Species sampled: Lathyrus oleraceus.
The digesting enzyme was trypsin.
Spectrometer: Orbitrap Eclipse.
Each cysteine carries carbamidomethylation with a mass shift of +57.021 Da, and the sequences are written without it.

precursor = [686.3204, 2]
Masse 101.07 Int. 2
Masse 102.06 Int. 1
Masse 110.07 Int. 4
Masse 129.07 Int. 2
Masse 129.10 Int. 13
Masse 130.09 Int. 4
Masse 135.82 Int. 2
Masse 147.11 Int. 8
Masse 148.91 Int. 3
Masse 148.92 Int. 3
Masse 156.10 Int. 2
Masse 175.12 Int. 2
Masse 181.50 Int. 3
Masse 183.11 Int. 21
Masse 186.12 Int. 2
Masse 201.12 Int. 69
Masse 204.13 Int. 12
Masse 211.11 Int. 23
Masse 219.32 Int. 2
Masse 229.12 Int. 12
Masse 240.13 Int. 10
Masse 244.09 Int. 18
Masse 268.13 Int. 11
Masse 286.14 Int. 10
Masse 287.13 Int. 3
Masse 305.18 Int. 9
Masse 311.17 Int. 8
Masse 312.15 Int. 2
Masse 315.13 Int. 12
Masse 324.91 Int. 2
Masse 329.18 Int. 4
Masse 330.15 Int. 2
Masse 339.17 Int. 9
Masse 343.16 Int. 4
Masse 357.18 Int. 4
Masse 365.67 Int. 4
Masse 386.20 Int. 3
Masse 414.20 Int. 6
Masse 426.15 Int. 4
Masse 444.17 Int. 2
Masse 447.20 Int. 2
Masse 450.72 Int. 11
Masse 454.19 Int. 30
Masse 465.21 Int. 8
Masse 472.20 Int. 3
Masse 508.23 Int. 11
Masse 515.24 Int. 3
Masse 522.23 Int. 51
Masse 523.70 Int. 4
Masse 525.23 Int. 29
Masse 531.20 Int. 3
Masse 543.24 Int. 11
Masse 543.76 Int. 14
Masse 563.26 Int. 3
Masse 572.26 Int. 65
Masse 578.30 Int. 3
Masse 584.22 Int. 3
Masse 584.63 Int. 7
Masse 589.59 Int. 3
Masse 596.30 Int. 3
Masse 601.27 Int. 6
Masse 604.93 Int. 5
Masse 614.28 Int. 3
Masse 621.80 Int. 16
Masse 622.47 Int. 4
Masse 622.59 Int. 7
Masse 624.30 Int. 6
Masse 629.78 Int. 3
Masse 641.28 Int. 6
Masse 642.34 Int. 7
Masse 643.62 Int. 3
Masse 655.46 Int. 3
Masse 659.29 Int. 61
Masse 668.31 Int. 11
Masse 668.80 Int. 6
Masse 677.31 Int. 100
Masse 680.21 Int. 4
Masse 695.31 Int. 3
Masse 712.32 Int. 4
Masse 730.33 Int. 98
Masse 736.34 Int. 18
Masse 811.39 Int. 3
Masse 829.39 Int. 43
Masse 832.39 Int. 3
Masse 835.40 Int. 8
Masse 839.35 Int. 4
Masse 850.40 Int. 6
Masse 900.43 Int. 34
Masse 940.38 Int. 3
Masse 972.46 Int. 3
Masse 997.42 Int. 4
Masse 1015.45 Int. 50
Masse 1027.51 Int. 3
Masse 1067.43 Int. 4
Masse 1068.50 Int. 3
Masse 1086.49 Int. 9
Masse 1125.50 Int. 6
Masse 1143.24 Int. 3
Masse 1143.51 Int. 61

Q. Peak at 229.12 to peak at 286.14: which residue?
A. Observed 57.02, residue mass 57.02, matched to glycine (G).

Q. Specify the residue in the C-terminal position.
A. K (lysine).

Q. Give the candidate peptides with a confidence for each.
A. EVGADAVAHGCTGK
Estimated confidence: 0.99

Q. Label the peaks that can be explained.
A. 677.31 prec-H2O^2+; 730.33 y7; 201.12 a2; 572.26 y12^2+; 1143.51 y12; 659.29 y6; 522.23 y5; 1015.45 y10; 829.39 y8; 900.43 y9; 454.19 b5-H2O; 525.23 b6-H2O; 211.11 b2-H2O; 244.09 internal GAD; 621.80 y13^2+; 543.76 y11^2+; 129.10 y1-H2O; 204.13 y2; 315.13 internal GADA; 229.12 b2; 450.72 y9^2+; 268.13 b3-H2O; 508.23 y10^2+; 543.24 b6; 286.14 b3; 339.17 b4-H2O; 1086.49 y11; 305.18 y3; 465.21 y4; 147.11 y1; 850.40 b9; 641.28 y6-H2O; 1125.50 y12-H2O; 624.30 b7-H2O; 130.09 y1-NH3; 712.32 y7-H2O; 343.16 internal VGAD; 110.07 imm(H); 365.67 y7^2+; 357.18 b4; 426.15 internal AHGC; 329.18 a4; 832.39 b9-H2O; 515.24 a6; 472.20 b5; 811.39 y8-H2O; 563.26 y12-H2O^2+; 1068.50 y11-H2O; 447.20 y4-H2O; 186.12 y2-H2O; 101.07 internal GA-CO; 129.07 internal GA; 102.06 a1